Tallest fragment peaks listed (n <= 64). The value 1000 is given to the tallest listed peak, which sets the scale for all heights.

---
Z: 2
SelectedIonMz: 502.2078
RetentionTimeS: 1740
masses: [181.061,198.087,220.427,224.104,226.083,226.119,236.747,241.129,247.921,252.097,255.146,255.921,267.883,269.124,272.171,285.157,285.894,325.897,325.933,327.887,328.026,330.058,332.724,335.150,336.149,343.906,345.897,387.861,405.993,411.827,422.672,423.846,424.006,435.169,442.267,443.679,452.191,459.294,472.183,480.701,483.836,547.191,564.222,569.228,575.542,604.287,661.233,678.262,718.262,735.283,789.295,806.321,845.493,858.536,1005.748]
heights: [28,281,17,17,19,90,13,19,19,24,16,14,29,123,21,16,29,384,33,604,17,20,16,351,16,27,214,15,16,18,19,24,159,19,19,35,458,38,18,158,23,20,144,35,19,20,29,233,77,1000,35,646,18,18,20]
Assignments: 198.087: b2; 226.119: int. PAG; 241.129: a3; 269.124: b3; 335.150: y2; 443.679: y8-NH3^2; 452.191: y8^2; 547.191: y4-NH3; 564.222: y4; 569.228: int. PAGNND; 661.233: y5-NH3; 678.262: y5; 718.262: y6-NH3; 735.283: y6; 789.295: y7-NH3; 806.321: y7
Candidate peptides: {"(carb)-GPAGNNDC(cam)R": "99%"}
Precursor mass error: +7.3 ppm | Intensity explained: 62% | Bond coverage: 6 of 8 | Source protein: Serine/arginine-rich splicing factor 1 (SRSF1, Q07955) | Protein positions: 9-17 | Protein's organism: Homo sapiens | Precursor neutral mass: 1002.401 Da

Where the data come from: The sample is from Homo sapiens. Recorded for this sample: run type: fraction series; material: cell lysate tryptic digest; method: 2D SCX-RP UHPLC-MS/MS, short gradients; fraction: SCX flow-through. Proteins were proteolysed with trypsin. Method used for fragmentation: HCD.